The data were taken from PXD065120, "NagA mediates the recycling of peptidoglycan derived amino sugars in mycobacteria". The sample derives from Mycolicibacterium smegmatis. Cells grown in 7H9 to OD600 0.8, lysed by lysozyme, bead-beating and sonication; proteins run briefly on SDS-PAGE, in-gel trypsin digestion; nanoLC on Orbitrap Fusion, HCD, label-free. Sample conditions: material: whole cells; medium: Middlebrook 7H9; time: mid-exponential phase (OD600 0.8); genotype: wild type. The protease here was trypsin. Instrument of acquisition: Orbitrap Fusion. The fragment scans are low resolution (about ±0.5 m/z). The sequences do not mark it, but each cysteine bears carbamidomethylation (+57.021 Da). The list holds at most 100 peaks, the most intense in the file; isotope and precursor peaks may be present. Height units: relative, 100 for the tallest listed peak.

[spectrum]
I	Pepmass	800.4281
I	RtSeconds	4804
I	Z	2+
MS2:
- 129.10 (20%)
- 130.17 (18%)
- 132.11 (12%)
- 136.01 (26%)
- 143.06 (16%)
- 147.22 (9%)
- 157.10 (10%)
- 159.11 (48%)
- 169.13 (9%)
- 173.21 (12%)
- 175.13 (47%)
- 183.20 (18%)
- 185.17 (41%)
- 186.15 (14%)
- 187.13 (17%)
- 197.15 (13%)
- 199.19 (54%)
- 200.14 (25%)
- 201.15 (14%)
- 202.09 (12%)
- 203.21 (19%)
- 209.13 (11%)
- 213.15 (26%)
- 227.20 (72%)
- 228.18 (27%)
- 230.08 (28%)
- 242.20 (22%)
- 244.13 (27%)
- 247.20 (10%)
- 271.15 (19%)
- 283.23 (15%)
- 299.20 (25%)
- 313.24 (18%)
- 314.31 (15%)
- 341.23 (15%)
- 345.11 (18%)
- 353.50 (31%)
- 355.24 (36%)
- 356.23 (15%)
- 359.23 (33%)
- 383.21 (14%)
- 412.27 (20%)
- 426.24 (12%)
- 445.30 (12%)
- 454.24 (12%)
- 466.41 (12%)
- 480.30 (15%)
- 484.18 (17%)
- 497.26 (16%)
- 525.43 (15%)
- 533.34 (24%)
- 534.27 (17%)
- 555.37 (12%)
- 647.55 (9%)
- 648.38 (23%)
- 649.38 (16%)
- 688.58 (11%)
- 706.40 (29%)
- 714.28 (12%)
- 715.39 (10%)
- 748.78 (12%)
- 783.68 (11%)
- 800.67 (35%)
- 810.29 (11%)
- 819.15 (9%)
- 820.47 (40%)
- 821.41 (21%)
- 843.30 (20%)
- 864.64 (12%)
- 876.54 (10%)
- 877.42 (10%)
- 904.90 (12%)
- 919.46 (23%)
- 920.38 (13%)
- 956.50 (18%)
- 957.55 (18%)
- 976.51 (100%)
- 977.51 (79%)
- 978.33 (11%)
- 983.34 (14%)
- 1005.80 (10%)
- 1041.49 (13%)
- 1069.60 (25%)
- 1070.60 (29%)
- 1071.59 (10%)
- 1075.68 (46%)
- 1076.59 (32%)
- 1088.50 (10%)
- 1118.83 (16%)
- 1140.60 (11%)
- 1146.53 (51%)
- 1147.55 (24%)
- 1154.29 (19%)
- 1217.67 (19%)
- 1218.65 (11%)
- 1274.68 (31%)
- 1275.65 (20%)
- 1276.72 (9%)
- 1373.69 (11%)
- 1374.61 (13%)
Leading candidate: LLVGAAVGVGDDAWTR, confident
Formula: C71H114N20O22; Precursor error: -0.0 ppm; Explained intensity: 40%; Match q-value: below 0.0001; Protein match: Inosine-5'-monophosphate dehydrogenase (guaB, I7G4D6); Protein positions: 288-303; Taxon: Mycolicibacterium smegmatis; Neutral mass: 1598.842 Da; Stretches of unproven order: G10-D11, A13-T15
Fragment ions: 159.11 = imm W, 175.13 = y1, 199.19 = a2, 209.13 = b2-18, 227.20 = b2, 383.21 = b4, 445.30 = y3-17, 454.24 = b5, 525.43 = b6, 533.34 = y4, 648.38 = y5, 820.47 = y7, 821.41 = y7 13C, 919.46 = y8, 920.38 = y8 13C, 976.51 = y9, 977.51 = y9 13C, 1075.68 = y10, 1076.59 = y10 13C, 1146.53 = y11, 1147.55 = y11 13C, 1217.67 = y12, 1218.65 = y12 13C, 1274.68 = y13, 1275.65 = y13 13C, 1373.69 = y14